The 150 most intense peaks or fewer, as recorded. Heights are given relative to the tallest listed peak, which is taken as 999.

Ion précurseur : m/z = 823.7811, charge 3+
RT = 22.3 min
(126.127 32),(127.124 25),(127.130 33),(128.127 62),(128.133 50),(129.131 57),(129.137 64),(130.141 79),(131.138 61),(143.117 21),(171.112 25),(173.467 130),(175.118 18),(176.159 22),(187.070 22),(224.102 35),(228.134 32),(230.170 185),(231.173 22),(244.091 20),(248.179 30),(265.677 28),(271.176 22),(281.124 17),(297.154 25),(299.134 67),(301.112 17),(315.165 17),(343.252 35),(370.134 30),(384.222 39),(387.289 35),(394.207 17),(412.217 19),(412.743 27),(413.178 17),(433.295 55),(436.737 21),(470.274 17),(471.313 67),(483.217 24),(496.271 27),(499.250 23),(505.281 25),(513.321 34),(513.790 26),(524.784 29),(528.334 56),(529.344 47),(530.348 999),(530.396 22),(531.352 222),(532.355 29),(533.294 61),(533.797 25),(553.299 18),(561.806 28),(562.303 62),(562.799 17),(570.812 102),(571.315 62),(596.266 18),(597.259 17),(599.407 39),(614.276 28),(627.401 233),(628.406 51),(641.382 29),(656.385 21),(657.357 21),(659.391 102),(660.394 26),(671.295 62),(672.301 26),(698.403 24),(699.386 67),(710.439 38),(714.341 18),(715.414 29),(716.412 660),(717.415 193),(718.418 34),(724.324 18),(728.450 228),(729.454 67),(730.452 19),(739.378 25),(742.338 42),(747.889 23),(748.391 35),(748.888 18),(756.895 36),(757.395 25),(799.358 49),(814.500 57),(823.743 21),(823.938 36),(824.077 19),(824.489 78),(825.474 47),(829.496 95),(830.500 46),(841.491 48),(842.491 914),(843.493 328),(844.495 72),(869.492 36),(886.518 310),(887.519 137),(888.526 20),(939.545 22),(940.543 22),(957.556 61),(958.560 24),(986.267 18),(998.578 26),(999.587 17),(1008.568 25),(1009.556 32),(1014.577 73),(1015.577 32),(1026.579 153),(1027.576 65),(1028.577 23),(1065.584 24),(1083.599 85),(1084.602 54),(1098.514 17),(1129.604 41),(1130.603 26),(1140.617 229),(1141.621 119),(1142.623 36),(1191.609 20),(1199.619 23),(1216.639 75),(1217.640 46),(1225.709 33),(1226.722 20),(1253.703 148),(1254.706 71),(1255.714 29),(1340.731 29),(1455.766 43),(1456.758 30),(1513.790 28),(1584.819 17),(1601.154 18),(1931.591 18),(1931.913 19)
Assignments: no assignments
Peptide call: no peptide assigned
Precursor neutral mass: 2468.321 Da

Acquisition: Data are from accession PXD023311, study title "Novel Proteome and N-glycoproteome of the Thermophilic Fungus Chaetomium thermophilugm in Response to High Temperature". The sample analysed here came from Thermochaetoides thermophila. Recorded for this sample: strain: CGMCC 3.17990; material: mycelium; medium: CCM medium; time: 3 days growth; temperature: 30, 50 and 55 °C mixed in one TMT set; fraction: 1. Digestion protease: trypsin. Instrument used: Q Exactive Plus. Fragmentation used: HCD.